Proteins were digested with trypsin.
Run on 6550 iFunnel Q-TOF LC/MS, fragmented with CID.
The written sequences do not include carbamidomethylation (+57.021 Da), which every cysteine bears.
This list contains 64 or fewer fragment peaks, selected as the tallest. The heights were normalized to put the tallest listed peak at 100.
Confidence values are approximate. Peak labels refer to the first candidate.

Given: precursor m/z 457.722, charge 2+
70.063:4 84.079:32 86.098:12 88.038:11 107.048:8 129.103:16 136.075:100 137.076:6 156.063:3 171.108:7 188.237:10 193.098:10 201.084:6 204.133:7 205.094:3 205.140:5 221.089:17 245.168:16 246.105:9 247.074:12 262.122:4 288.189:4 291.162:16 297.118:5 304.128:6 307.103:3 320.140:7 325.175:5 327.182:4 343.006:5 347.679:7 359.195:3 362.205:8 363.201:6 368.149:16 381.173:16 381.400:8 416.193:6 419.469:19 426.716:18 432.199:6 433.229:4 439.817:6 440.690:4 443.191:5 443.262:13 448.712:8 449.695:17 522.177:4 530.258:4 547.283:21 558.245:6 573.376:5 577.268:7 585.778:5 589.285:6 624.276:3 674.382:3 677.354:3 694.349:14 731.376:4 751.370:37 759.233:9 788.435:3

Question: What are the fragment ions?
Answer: [(129.10, "y1-H2O"), (136.08, "imm Y"), (137.08, "imm Y 13C"), (193.10, "a2"), (204.13, "y2"), (221.09, "b2"), (291.16, "y3"), (347.68, "y7 2+"), (362.21, "y4"), (448.71, "parent-H2O 2+"), (530.26, "y6-NH3"), (547.28, "y6"), (624.28, "b6"), (694.35, "y7"), (751.37, "y8")]

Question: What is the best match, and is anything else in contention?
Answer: YGFNAASGK
P(correct): 99%
Alternative assignments: nothing close